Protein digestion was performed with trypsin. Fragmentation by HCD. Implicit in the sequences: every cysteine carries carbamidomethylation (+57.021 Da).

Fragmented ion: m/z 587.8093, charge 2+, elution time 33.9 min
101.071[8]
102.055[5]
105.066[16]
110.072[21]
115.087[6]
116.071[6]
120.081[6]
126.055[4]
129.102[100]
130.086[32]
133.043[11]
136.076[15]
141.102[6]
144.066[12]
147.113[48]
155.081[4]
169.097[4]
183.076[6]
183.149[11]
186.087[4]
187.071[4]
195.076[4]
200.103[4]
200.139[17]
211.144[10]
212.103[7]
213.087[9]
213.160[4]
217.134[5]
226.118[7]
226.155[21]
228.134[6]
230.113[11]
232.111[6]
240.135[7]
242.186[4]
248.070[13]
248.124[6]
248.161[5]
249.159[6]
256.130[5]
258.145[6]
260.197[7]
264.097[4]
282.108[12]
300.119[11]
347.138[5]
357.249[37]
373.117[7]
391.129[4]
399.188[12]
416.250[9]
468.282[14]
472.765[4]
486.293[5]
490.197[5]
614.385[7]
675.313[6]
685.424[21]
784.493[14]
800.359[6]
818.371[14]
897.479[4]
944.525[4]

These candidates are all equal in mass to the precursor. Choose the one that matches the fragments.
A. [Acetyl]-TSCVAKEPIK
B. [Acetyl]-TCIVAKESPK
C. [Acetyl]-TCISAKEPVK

[Acetyl]-TSCVAKEPIK, option A. b and y ions matched to peaks: 13 for A, 2 for B and 2 for C.

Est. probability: 99%
Fragment matches: 129.102 (y1-H2O); 147.113 (y1); 357.249 (y3); 130.086 (y1-NH3); 685.424 (y6); 784.493 (y7); 818.371 (b7); 468.282 (y4-H2O); 144.066 (b1); 133.043 (imm(C(cam))); 213.087 (b2-H2O); 614.385 (y5); 260.197 (y2); 373.117 (b3-H2O); 116.071 (a1); 800.359 (b7-H2O); 490.197 (b4); 102.055 (imm(E)); 347.138 (int(SCV)); 486.293 (y4); 472.765 (y8++); 391.129 (b3); 242.186 (y2-H2O); 944.525 (y8)